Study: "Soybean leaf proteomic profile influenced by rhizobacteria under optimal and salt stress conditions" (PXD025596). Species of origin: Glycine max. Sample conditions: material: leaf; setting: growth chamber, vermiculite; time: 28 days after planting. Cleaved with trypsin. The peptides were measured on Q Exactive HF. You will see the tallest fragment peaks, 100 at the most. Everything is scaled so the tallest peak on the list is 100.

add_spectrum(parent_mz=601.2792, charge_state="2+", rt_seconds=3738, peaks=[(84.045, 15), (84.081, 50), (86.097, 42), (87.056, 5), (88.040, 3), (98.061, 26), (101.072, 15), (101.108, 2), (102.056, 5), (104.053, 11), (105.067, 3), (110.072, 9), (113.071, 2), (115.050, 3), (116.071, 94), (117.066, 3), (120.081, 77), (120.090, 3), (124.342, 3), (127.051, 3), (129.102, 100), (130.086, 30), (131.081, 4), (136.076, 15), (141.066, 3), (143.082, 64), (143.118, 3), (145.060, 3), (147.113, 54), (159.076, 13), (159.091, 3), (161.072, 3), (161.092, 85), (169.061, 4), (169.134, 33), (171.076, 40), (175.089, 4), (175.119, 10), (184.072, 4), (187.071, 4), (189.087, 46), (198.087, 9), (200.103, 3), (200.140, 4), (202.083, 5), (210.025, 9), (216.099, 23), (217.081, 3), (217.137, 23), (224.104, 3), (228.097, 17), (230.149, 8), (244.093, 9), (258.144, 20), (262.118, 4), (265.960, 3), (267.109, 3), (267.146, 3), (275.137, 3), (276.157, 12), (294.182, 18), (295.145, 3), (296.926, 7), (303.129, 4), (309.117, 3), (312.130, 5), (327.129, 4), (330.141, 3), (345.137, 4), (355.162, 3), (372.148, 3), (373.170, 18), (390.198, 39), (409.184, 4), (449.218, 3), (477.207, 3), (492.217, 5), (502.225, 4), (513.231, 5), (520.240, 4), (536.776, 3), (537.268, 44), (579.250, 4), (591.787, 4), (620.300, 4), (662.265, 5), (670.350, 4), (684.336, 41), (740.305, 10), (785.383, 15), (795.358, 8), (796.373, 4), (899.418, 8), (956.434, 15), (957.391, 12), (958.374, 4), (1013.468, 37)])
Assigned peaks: 147.113 (y1 +K); 276.157 (y2 +E); 390.198 (y3 +N); 537.268 (y4 +F); 684.336 (y5 +F); 899.418 (y7 +SQ); 1013.468 (y9 +GG); 189.087 (b2 +ST); 303.129 (b4 +GG); 129.102 (y1-H2O); 130.086 (y1-NH3); 258.144 (y2-H2O); 373.170 (y3-NH3); 520.240 (y4-NH3); 171.076 (b2-H2O); 228.097 (b3-H2O); 372.148 (b5-H2O); 161.092 (a2); 275.137 (a4); 115.050 (internal GG); 117.066 (internal GS-CO); 127.051 (internal GS-H2O); 131.081 (internal TG-CO); 141.066 (internal TG-H2O); 145.060 (internal GS); 159.076 (internal TG); 184.072 (internal GGS-H2O); 198.087 (internal SQ-H2O); 202.083 (internal GGS); 216.099 (internal SQ); 244.093 (internal NE); 262.118 (internal FN); 295.145 (internal FF); 330.141 (internal GGSQ); 409.184 (internal FFN); 84.045 (E-H2O immonium); 84.081 (K-NH3 immonium); 87.056 (N immonium); 101.072 (Q immonium); 101.108 (K immonium); 102.056 (E immonium); 120.081 (F immonium)
Proposed peptide: STGGSQFFNEK
ID confidence: near certain, 99%
Competing matches: -
Mods: none
Calculated monoisotopic mass: 1200.5411 Da
Mass error: +2.3 ppm
Precursor neutral mass: 1200.544 Da
Order taken from the database: S1-T2, S5-Q6